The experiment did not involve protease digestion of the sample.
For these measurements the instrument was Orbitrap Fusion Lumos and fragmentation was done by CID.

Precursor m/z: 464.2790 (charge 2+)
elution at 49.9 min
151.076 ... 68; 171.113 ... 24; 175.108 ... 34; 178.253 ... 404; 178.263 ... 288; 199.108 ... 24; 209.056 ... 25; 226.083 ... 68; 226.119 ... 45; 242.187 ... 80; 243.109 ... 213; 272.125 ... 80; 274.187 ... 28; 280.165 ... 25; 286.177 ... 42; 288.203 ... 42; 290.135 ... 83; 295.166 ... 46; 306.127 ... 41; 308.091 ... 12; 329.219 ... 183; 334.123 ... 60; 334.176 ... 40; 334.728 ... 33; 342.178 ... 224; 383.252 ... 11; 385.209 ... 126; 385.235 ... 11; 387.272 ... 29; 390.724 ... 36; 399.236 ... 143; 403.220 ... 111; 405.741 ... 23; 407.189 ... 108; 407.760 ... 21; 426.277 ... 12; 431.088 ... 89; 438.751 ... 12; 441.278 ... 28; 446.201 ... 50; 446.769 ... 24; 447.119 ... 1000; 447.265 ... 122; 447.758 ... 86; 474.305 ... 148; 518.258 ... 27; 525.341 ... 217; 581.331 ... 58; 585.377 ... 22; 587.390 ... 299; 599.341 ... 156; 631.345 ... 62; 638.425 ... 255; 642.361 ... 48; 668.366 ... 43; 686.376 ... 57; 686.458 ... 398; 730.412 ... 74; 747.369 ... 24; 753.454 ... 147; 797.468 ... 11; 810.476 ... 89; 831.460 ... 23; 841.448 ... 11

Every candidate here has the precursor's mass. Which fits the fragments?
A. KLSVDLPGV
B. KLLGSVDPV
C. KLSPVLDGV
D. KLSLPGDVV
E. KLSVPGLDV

Candidate C, KLSPVLDGV. b and y ions matched in the spectrum: 8 for A, 4 for B, 13 for C, 6 for D and 8 for E.

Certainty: 0.99
Peaks accounted for: y2 +GV = 175.108, y3 +D = 290.135, y4 +L = 403.220, y6 +PV = 599.341, y7 +S = 686.376, b2 +KL = 242.187, b3 +S = 329.219, b4 +P = 426.277, b5 +V = 525.341, b6 +L = 638.425, b7 +D = 753.454, b8 +G = 810.476, b8^2 = 405.741, y3-18 = 272.125, y4-18 = 385.209, y6-18 = 581.331, y7-18 = 668.366